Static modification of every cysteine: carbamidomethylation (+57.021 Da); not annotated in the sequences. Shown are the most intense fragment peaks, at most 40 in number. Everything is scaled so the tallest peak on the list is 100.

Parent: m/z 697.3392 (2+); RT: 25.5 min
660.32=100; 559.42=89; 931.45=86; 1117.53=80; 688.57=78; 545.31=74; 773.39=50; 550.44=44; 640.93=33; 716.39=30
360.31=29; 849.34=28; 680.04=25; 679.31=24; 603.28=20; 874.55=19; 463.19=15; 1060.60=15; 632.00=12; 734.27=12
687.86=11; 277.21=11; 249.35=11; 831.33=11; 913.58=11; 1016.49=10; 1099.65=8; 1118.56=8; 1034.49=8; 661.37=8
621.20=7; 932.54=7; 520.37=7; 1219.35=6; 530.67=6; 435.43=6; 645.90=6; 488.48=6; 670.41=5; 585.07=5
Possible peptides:
* IYGEGTIDGQGQR, 0.99
Elemental formula: C58H92N18O22
Calculated monoisotopic mass: 1392.6634 Da
Mass error: +0.4 ppm
Matched intensity: 88%
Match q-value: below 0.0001
Residues whose order the peaks leave open: G9-Q10, G11-R13
Matched peaks:
360.31 → y(3)
545.31 → y(5)
660.32 → y(6)
773.39 → y(7)
874.55 → y(8)
931.45 → y(9)
1060.60 → y(10)
530.67 → y(10)^2
1117.53 → y(11)
559.42 → y(11)^2
640.93 → y(12)^2
277.21 → b(2)
463.19 → b(4)
520.37 → b(5)
621.20 → b(6)
734.27 → b(7)
849.34 → b(8)
1034.49 → b(10)
550.44 → y(11)-H2O^2
632.00 → y(12)-H2O^2
603.28 → b(6)-H2O
716.39 → b(7)-H2O
831.33 → b(8)-H2O
1016.49 → b(10)-H2O
435.43 → a(4)
688.57 → precursor-H2O^2
661.37 → y(6) isotope
932.54 → y(9) isotope
1118.56 → y(11) isotope

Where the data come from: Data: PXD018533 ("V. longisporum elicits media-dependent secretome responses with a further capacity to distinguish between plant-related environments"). organism=Verticillium longisporum. Conditions of this sample: strain: Vl43; material: culture supernatant (exoproteome); medium: simulated xylem medium; time: 4 days in test medium after 4 days pre-culture. Digestion protease: trypsin. MS/MS on LTQ Orbitrap Velos, fragmentation by CID. Fragment masses are of low resolution, good to about 0.5 m/z.